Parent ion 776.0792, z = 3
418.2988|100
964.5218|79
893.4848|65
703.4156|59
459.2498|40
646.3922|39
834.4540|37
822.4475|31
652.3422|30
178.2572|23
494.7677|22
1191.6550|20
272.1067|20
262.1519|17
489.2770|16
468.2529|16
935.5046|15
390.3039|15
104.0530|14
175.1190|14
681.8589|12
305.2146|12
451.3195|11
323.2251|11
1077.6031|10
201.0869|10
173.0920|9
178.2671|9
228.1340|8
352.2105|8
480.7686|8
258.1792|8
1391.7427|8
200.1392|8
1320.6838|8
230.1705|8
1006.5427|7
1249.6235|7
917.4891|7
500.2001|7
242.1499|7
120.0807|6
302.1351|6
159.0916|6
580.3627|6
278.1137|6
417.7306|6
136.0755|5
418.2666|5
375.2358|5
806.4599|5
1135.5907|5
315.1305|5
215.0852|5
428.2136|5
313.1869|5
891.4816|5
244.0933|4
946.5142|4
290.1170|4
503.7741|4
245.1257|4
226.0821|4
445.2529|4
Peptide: (tmtpro)-LPMGMTAENLAAK(ac)YNISR [90%]
Share of listed intensity explained: 76%
Backbone bonds with an ion: 16 of 17
Source protein: 3-ketoacyl-CoA thiolase, mitochondrial (Acaa2, Q8BWT1)
Precursor neutral mass: 2325.216 Da
Residues whose order the peaks leave open: P2-M3
Peak annotations:
* 104.0530 = imm. M
* 136.0755 = imm. Y
* 173.0920 = internal-TA
* 175.1190 = y1
* 200.1392 = internal-NL-CO
* 201.0869 = internal-AE
* 226.0821 = internal-EN-H2O
* 228.1340 = internal-NL
* 242.1499 = internal-AK(ac)
* 244.0933 = internal-EN
* 245.1257 = y2-NH3
* 262.1519 = y2
* 272.1067 = internal-GMT-H2O
* 278.1137 = internal-YN
* 290.1170 = internal-GMT
* 302.1351 = internal-TAE
* 305.2146 = whole tag
* 313.1869 = internal-AAK(ac)
* 315.1305 = internal-AEN
* 375.2358 = y3
* 390.3039 = a1
* 418.2988 = b1
* 428.2136 = internal-AENL
* 489.2770 = y4
* 646.3922 = b3
* 652.3422 = y5
* 703.4156 = b4
* 806.4599 = a5
* 822.4475 = y6
* 834.4540 = b5
* 893.4848 = y7
* 917.4891 = b6-H2O
* 935.5046 = b6
* 946.5142 = y8-H2O
* 964.5218 = y8
* 1006.5427 = b7
* 1077.6031 = y9
* 1135.5907 = b8
* 1191.6550 = y10
* 1249.6235 = b9
* 1320.6838 = y11
* 1391.7427 = y12

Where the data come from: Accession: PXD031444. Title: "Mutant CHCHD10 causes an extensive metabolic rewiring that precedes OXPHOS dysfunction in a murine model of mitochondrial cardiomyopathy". The material is from Mus musculus. The protein sample was treated with trypsin for digestion. Run on Orbitrap Fusion Lumos, fragmented with HCD.